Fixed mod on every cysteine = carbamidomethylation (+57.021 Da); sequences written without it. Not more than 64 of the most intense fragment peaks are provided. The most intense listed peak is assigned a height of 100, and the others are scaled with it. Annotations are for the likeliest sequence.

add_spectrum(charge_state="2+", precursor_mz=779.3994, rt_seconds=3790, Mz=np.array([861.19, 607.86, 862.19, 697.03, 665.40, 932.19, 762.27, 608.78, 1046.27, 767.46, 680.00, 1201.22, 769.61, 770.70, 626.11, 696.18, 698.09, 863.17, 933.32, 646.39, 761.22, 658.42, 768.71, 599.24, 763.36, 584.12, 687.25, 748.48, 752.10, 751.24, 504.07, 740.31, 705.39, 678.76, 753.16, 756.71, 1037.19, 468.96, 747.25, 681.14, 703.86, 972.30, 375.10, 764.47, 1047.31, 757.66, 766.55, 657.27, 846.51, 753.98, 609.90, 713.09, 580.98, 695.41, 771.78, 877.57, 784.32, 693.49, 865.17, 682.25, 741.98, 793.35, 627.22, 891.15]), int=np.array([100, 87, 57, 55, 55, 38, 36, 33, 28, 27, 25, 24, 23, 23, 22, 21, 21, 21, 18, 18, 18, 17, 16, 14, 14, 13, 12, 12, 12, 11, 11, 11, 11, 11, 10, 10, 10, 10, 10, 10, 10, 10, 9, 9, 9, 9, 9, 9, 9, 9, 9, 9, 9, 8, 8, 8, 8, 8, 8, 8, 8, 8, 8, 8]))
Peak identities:
375.10 y3
504.07 y4
861.19 y7
932.19 y8
1046.27 y9
607.86 y11 2+
665.40 y12 2+
626.11 b6
697.03 b7
680.00 b7-NH3
1037.19 b10-NH3
627.22 b6 iso1
681.14 b7-NH3 iso1
698.09 b7 iso1
862.19 y7 iso1
933.32 y8 iso1
1047.31 y9 iso1
Sequence: LDDPANAPFLESIR - 0.99
Modifications: none; Theoretical neutral mass: 1556.7835 Da; Precursor mass error: +0.5 ppm; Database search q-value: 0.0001; Measured neutral mass: 1556.784 Da

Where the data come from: Untargeted LC-MS runs of samples labelled Opuntia (prickly pear cactus), in two groups coded E and EndoR that were acquired on different occasions. The proteins had been digested by trypsin. Fragmentation technique: CID. MS2 resolution: low (0.5 m/z tolerance).